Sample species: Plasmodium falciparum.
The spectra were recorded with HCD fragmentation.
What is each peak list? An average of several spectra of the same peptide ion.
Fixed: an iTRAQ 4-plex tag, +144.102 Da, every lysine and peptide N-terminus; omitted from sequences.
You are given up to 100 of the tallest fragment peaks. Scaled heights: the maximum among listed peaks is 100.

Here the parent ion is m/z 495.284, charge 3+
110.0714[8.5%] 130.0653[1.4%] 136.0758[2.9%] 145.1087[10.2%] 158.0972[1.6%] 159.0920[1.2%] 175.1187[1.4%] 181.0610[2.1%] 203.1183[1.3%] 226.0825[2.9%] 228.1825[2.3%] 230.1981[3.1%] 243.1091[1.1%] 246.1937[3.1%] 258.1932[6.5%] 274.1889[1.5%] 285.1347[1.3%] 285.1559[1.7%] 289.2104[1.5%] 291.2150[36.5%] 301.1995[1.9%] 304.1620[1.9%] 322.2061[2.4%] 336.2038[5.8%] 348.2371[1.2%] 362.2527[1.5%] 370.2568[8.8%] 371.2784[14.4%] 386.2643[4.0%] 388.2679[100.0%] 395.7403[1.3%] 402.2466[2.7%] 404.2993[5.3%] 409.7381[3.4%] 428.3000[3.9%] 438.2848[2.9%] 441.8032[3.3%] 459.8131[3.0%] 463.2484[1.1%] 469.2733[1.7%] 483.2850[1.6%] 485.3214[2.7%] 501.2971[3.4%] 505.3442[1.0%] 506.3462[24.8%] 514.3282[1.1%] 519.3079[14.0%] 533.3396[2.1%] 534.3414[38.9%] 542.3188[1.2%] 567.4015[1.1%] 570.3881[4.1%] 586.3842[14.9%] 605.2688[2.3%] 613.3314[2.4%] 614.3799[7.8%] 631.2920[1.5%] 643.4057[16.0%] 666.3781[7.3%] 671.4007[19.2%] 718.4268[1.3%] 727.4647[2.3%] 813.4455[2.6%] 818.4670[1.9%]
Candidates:
  LLYHFFMPK (99%)
Modified residues: only the fixed ones
Calculated monoisotopic mass: 1482.8301 Da
Cleavages seen: 8 of 8
Stretches of unproven order: none
Annotated peaks: 110.0714 is immonium H | 136.0758 is immonium Y | 145.1087 is tag ion | 230.1981 is a(1) | 258.1932 is b(1) | 274.1889 is y(1)-NH3 | 285.1347 is int(HF) | 291.2150 is y(1) | 336.2038 is b(4)²⁺ | 370.2568 is y(2)-H2O | 371.2784 is b(2) | 388.2679 is y(2) | 409.7381 is b(5)²⁺ | 501.2971 is y(3)-H2O | 506.3462 is a(3) | 519.3079 is y(3) | 534.3414 is b(3) | 643.4057 is a(4) | 666.3781 is y(4) | 671.4007 is b(4) | 813.4455 is y(5) | 818.4670 is b(5)